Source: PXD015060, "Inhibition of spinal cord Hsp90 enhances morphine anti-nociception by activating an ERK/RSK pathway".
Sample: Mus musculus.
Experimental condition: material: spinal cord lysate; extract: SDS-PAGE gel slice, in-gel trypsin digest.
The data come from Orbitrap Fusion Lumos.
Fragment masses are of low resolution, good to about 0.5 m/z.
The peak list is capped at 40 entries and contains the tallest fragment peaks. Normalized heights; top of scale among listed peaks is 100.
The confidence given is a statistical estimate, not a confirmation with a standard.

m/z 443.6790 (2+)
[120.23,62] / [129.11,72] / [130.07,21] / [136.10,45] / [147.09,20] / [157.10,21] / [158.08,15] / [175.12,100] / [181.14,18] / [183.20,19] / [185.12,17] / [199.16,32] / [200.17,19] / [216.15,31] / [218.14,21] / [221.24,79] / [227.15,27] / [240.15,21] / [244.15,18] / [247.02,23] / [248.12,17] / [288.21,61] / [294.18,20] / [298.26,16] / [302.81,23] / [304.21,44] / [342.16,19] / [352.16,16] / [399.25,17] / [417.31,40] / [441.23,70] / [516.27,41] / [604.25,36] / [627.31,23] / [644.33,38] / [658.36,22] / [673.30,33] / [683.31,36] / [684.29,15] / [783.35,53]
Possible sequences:
- CAS[+79.9663]GAELR 0.80
Neutral mass: 885.343 Da
Interpreted peaks: y1 at 175.12 | y2 at 288.21 | y7 at 783.35 | y3 at 417.31 | b2-H2O or y1-H2O at 157.10 | a2 at 147.09 | b3 at 342.16 | b3-H3PO4 at 244.15 | y3-H2O at 399.25